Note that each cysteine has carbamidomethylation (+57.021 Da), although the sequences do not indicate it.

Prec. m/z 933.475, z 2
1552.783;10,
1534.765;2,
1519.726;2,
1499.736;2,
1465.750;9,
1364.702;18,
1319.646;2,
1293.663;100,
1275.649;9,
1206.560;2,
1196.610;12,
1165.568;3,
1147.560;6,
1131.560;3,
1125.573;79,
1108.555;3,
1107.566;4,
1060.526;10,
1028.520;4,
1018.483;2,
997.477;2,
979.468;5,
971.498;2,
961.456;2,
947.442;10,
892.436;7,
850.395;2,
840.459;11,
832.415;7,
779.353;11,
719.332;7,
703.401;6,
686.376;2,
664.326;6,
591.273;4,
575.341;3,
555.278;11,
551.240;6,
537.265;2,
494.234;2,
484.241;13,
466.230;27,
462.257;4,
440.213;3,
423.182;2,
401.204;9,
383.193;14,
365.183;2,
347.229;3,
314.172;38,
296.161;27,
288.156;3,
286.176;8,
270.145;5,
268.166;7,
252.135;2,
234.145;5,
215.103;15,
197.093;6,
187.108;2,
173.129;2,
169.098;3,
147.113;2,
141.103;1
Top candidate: [Acetyl]-ATVSTAPAPGMHQIDLSK
Reliability: 0.99
Intensity explained: 79%
Bond coverage: 16 of 17
Protein match: Prefoldin subunit 5-like (LOC113507712, A0A7E5X235)
Residues: 2-19
Order not fixed by the main ion series: A1-T2
Identified fragments:
y(1): 147.113
y(2): 234.145
y(3): 347.229
y(4): 462.257
y(5): 575.341
y(6): 703.401
y(7): 840.459
y(8): 971.498
y(9): 1028.520
y(10): 1125.573
y(11): 1196.610
y(12): 1293.663
y(13): 1364.702
y(14): 1465.750
y(15): 1552.783
b(2): 215.103
b(3): 314.172
b(4): 401.204
b(15): 1519.726
y(6)-NH3: 686.376
y(10)-H2O: 1107.566
y(10)-NH3: 1108.555
y(12)-H2O: 1275.649
y(15)-H2O: 1534.765
b(2)-H2O: 197.093
b(3)-H2O: 296.161
b(4)-H2O: 383.193
b(5)-H2O: 484.241
b(6)-H2O: 555.278
a(2): 187.108
a(3): 286.176
int. AP-CO: 141.103
int. AP: 169.098
int. TAP-H2O: 252.135
int. TAP: 270.145
int. TVS: 288.156
int. PGMH: 423.182
int. HQID: 494.234
int. PGMHQ: 551.240
int. PAPGMH: 591.273
int. PGMHQI: 664.326

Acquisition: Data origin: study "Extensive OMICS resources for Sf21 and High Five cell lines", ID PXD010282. The study's record names Spodoptera frugiperda and Trichoplusia ni. Enzyme used for proteolysis: trypsin. Where isotope peaks gave a fragment's charge, it was converted to its singly charged m/z.